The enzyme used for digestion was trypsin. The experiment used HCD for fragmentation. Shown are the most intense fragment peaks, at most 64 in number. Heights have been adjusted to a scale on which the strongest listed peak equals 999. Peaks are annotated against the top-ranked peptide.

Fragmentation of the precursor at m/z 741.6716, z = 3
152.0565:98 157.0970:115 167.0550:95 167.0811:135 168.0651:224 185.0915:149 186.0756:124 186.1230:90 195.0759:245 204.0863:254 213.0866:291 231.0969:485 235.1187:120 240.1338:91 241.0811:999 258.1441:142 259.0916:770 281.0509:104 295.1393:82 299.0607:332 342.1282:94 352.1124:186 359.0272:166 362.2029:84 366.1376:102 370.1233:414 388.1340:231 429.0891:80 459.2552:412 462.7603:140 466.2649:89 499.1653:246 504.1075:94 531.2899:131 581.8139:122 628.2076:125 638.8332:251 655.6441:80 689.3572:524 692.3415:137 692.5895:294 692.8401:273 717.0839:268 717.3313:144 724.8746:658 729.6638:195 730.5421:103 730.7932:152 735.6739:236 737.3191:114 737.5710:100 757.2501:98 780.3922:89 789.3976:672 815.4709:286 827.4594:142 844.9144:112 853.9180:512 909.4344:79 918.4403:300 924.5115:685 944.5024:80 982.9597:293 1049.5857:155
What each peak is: 157.0970 -> PS-CO internal | 167.0811 -> PS-H2O internal | 185.0915 -> PS internal | 231.0969 -> a2+ | 235.1187 -> HP internal | 241.0811 -> b2-H2O+ | 258.1441 -> y2-NH3+ | 259.0916 -> b2+ | 362.2029 -> y3+ | 370.1233 -> b3-H2O+ | 388.1340 -> b3+ | 459.2552 -> y4+ | 462.7603 -> y9++ | 466.2649 -> PPASL internal | 499.1653 -> b4-H2O+ | 531.2899 -> y10++ | 581.8139 -> y11++ | 628.2076 -> b5-H2O+ | 638.8332 -> y12++ | 655.6441 -> y18+++ | 689.3572 -> y13++ | 724.8746 -> y14++ | 735.6739 -> precursor-H2O+++ | 757.2501 -> b6-H2O+ | 780.3922 -> y15-H2O++ | 789.3976 -> y15++ | 827.4594 -> y8+ | 844.9144 -> y16-H2O++ | 853.9180 -> y16++ | 909.4344 -> y17-H2O++ | 918.4403 -> y17++ | 924.5115 -> y9+ | 982.9597 -> y18++
Possible identities:
* EEEEEEATNTHPPASLPSQK (prob. 99%)
Modifications: none
Molecular formula: C92H143N25O39
Calculated monoisotopic mass: 2221.9975 Da
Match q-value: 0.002
Observed mass: 2221.993 Da
Termini: one end was not made by the enzyme